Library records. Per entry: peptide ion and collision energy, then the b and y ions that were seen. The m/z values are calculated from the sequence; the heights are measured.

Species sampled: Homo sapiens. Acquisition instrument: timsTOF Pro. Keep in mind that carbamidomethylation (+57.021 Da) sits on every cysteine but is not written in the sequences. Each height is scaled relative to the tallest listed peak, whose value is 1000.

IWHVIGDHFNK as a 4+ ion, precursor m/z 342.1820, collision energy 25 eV
261.156 [1000] <y2>
408.224 [580] <y3>
437.230 [321] <b3>
545.283 [642] <y4>
717.331 [629] <y6>

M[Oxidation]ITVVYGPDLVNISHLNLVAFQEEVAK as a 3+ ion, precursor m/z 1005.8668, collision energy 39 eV
261.127 [219] <b2>
317.218 [248] <y3>
362.174 [272] <b3>
461.237 [45] <y8++>
461.243 [480] <b4>
560.311 [1000] <b5>
575.304 [163] <y5>
680.877 [366] <y12++>
703.362 [191] <y6>
723.375 [577] <b6>
749.407 [207] <y13++>
780.396 [159] <b7>
828.427 [175] <b15++>
850.430 [110] <y7>
877.449 [45] <b8>
906.486 [215] <y16++>
921.468 [285] <y8>
956.020 [195] <y17++>
992.476 [85] <b9>
998.532 [276] <b18++>
1012.562 [195] <y18++>
1020.536 [150] <y9>
1048.066 [159] <b19++>
1070.076 [329] <y19++>
1105.560 [41] <b10>
1118.602 [459] <y20++>
1133.620 [211] <y10>
1147.113 [317] <y21++>
1204.628 [224] <b11>
1228.645 [272] <y22++>
1247.663 [228] <y11>
1278.179 [504] <y23++>
1327.713 [276] <y24++>
1378.237 [285] <y25++>
1497.806 [41] <y13>

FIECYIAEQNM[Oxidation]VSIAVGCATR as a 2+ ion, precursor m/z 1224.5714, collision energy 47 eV
390.202 [864] <b3>
564.256 [1000] <y5>
734.361 [691] <y7>
826.380 [605] <b6>
1033.546 [629] <y10>
1268.562 [691] <b10>

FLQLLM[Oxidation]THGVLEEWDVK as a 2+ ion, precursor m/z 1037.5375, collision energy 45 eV
361.208 [590] <y3>
389.218 [680] <b3>
502.302 [820] <b4>
547.287 [949] <y4>
615.386 [346] <b5>
676.330 [795] <y5>
762.422 [308] <b6>
805.373 [461] <y6>
918.457 [321] <y7>
1000.528 [1000] <b8>
1074.547 [603] <y9>
1156.618 [167] <b10>
1211.605 [308] <y10>
1459.689 [321] <y12>

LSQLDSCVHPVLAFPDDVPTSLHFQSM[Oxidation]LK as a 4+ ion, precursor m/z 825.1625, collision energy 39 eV
260.197 [461] <y2>
329.182 [391] <b3>
407.232 [406] <y3>
442.266 [414] <b4>
453.729 [578] <y7++>
494.264 [641] <y4>
553.787 [469] <y9++>
604.311 [570] <y10++>
622.323 [617] <y5>
644.325 [438] <b6>
652.837 [906] <y11++>
702.371 [414] <y12++>
710.866 [211] <b13++>
769.391 [258] <y6>
817.398 [102] <y14++>
865.925 [1000] <y15++>
906.450 [500] <y7>
939.459 [430] <y16++>
974.977 [586] <y17++>
1019.534 [398] <y8>
1031.519 [352] <y18++>
1106.566 [219] <y9>
1129.580 [328] <y20++>
1207.614 [102] <y10>
1236.604 [258] <b11>
1304.667 [86] <y11>

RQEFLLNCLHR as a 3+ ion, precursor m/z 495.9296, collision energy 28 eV
285.167 [86] <b2>
312.178 [427] <y2>
337.685 [105] <b5++>
350.171 [284] <y5++>
394.227 [115] <b6++>
414.210 [460] <b3>
425.262 [204] <y3>
451.248 [208] <b7++>
463.255 [115] <y7++>
561.278 [1000] <b4>
585.293 [166] <y4>
656.335 [90] <b10++>
674.362 [906] <b5>
699.336 [619] <y5>
787.446 [202] <b6>
812.420 [173] <y6>
901.489 [95] <b7>
925.504 [16] <y7>
1061.520 [34] <b8>
1174.604 [87] <b9>